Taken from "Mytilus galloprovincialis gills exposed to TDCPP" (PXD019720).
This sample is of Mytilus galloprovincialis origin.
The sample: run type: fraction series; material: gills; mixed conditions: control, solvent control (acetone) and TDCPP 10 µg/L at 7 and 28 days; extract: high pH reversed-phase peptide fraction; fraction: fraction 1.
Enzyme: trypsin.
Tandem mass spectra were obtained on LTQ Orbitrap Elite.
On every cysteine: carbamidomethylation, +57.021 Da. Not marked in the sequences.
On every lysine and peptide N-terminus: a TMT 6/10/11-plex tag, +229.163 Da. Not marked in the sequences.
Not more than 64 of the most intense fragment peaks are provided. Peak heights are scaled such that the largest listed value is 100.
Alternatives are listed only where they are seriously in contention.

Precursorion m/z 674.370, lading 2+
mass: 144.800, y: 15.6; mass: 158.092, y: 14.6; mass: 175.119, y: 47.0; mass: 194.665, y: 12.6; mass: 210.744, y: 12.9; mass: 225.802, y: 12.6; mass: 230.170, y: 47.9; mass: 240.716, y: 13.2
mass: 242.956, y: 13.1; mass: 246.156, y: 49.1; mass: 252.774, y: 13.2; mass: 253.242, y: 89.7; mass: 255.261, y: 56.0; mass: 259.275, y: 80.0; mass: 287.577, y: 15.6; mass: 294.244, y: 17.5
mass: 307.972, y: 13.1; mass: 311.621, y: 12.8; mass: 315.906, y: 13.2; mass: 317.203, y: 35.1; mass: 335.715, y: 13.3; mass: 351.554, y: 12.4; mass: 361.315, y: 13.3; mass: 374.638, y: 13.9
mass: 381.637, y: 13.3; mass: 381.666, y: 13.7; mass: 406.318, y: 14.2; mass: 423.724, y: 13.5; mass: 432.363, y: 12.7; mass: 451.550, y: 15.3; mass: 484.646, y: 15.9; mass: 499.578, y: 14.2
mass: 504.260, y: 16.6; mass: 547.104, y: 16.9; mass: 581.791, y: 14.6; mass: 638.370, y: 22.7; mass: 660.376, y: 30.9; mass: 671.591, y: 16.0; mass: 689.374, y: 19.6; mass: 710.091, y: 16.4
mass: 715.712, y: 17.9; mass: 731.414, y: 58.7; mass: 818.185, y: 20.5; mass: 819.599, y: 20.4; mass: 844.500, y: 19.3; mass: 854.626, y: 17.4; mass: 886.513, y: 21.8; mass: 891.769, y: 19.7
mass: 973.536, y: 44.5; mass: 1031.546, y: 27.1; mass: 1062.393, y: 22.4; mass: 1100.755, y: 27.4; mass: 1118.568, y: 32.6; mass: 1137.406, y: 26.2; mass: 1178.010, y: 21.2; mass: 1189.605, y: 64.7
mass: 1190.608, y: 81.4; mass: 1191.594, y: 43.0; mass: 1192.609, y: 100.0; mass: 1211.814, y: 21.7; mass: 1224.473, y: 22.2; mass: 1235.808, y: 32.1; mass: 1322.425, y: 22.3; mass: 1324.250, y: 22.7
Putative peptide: SLTEALEEAR
Assignment confidence: near certain, 99%
Other contenders: none
Molecular formula: C54[13C]4H99N14[15N]O21
Bond coverage: 7 of 9
Protein's organism: Mytilus galloprovincialis
Neutral mass: 1346.725 Da
Order not shown by the fragments: L2-E4
Ions assigned: 175.119 [y1], 246.156 [y2], 1031.546 [y9], 317.203 [b1], 660.376 [b4], 731.414 [b5], 844.500 [b6], 973.536 [b7], 158.092 [y1-NH3], 230.170 [cleaved tag]